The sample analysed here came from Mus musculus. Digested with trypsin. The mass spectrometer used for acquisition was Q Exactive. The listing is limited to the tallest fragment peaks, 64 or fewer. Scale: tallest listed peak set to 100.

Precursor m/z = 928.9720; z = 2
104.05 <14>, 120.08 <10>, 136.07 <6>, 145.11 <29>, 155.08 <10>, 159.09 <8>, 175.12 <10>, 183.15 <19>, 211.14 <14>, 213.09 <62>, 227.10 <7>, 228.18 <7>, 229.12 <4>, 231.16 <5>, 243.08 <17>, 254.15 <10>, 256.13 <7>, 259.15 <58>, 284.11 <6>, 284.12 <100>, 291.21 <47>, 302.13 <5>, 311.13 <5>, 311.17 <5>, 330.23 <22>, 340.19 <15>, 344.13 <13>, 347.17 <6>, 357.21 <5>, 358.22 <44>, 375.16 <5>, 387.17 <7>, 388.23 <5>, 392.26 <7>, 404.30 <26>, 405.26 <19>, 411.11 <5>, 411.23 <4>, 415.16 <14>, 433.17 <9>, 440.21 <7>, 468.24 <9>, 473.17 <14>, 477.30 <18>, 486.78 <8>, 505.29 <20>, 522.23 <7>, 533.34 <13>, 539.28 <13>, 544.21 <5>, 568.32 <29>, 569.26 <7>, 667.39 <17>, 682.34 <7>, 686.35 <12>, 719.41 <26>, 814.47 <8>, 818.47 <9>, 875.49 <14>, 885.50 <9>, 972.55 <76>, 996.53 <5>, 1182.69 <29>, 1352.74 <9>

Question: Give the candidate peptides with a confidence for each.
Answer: [Acetyl]-SMPDAMPLPGVGEELK[iTRAQ4plex] (90%)

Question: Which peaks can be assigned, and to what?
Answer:
  104.05 imm(M)
  145.11 tag ion
  243.08 b2-H2O
  254.15 internal PGV
  284.12 internal PDA
  291.21 y1
  311.17 internal PGVG
  344.13 internal MPD
  404.30 y2
  415.16 internal MPDA
  440.21 internal PGVGE
  473.17 b4
  486.78 y8 2+
  533.34 y3
  544.21 b5
  569.26 internal PGVGEE
  719.41 y5
  818.47 y6
  875.49 y7
  972.55 y8
  1182.69 y10

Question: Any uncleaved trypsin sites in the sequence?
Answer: Missed cleavages: none.